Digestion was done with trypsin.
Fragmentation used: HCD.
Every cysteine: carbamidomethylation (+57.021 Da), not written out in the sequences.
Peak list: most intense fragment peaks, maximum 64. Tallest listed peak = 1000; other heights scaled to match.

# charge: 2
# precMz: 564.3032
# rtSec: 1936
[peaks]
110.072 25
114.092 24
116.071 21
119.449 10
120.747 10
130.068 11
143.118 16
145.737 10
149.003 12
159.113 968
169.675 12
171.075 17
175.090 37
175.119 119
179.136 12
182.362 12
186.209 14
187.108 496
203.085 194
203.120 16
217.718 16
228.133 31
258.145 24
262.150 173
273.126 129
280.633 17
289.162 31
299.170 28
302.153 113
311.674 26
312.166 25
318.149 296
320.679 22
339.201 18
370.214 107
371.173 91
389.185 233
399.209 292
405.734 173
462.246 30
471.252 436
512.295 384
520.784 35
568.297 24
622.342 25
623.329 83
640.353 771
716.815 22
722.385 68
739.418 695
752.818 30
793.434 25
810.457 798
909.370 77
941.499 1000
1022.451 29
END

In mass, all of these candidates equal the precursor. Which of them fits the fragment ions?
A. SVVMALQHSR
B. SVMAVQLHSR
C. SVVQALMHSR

Answer: B

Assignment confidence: secure
Labelled peaks: immonium H (110.072) | a2 (159.113) | int. MA-CO (175.090) | y1 (175.119) | b2 (187.108) | int. MA (203.085) | int. VQ (228.133) | y2 (262.150) | int. AVQ (299.170) | int. VMA (302.153) | y5-H2O++ (311.674) | y5-NH3++ (312.166) | b3 (318.149) | y5++ (320.679) | y6++ (370.214) | b4-H2O (371.173) | b4 (389.185) | y3 (399.209) | y7++ (405.734) | y8-H2O++ (462.246) | y8++ (471.252) | y4 (512.295) | y9++ (520.784) | y5-H2O (622.342) | y5-NH3 (623.329) | y5 (640.353) | y6 (739.418) | y7-NH3 (793.434) | y7 (810.457) | y8 (941.499)